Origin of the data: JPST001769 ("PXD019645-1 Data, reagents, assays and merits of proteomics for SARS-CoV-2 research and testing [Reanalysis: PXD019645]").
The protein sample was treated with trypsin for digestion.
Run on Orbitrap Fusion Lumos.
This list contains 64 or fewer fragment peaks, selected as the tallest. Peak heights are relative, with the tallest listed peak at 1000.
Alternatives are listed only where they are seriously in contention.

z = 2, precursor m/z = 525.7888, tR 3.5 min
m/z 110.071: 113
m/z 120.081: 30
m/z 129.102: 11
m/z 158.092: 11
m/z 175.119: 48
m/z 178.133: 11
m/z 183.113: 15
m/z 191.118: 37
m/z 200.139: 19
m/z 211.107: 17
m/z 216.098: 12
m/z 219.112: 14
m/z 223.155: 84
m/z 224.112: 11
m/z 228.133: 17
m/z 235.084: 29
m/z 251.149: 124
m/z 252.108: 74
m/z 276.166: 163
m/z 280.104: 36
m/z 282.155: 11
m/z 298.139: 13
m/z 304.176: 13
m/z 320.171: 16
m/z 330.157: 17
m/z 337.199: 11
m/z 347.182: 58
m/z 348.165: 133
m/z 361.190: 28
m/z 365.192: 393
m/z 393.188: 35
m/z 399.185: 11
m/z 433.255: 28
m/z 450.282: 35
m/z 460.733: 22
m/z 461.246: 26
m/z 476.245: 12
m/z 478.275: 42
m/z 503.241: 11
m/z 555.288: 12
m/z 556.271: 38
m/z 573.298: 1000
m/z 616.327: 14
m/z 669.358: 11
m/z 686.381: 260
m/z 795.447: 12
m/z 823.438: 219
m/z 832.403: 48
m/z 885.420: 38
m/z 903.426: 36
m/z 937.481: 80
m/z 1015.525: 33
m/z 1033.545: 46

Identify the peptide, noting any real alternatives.
INHLPAETR (prob. 0.99)

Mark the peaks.
* 175.119 = y1
* 276.166 = y2
* 476.245 = y4
* 573.298 = y5
* 686.381 = y6
* 823.438 = y7
* 937.481 = y8
* 228.133 = b2
* 365.192 = b3
* 478.275 = b4
* 158.092 = y1-NH3
* 555.288 = y5-H2O
* 556.271 = y5-NH3
* 669.358 = y6-NH3
* 460.733 = y8-NH3²⁺
* 211.107 = b2-NH3
* 347.182 = b3-H2O
* 348.165 = b3-NH3
* 461.246 = b4-NH3
* 200.139 = a2
* 337.199 = a3
* 450.282 = a4
* 223.155 = internal HL-CO
* 224.112 = internal NH-CO
* 251.149 = internal HL
* 252.108 = internal NH
* 298.139 = internal PAE
* 399.185 = internal PAET
* 110.071 = immonium H

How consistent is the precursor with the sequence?
m/z (calc) = 525.7882; error = +1.2 ppm.

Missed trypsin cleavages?
No.

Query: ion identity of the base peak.
What appears at m/z 573.298 is y5, namely the last 5 residues (PAETR), charge 1+.